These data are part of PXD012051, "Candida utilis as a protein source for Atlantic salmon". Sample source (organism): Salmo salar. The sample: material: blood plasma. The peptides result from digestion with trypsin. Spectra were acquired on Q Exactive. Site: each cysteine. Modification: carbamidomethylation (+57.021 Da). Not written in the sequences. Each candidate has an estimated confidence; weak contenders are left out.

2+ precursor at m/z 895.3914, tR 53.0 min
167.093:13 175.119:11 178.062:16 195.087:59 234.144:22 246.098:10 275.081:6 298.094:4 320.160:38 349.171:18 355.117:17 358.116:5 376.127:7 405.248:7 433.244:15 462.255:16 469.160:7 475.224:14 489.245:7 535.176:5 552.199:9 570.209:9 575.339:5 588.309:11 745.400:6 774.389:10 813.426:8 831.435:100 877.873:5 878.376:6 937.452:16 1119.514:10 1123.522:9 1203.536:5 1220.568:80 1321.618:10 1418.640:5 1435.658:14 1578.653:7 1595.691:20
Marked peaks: y1 +R 175.119 | y4 +GNE 475.224 | y5 +L 588.309 | y6 +W 774.389 | y7 +Y 937.452 | y9 +GE 1123.522 | y10 +P 1220.568 | y11 +T 1321.618 | y12 +N 1435.658 | y13 +C 1595.691 | b2 +GH 195.087 | b3 +C 355.117 | b4 +N 469.160 | b5 +T 570.209 | y10-NH3 1203.536 | y12-NH3 1418.640 | y13-NH3 1578.653 | b5-H2O 552.199 | a2 167.093 | CN internal 275.081 | HC internal 298.094 | CNT-H2O internal 358.116 | CNT internal 376.127
Likeliest peptide: GHCNTPGEYWLGNER (confidence 0.99)
Modifications: only the fixed ones; Calculated monoisotopic mass: 1788.7638 Da; Precursor mass error: +2.5 ppm; Share of listed intensity explained: 54%; Bond coverage: 10 of 14; Protein: Fibrinogen beta chain (LOC106590856, A0A1S3QC25); Protein positions: 309-323; Observed mass: 1788.768 Da; Stretches of unproven order: G1-H2, G7-E8, G12-E14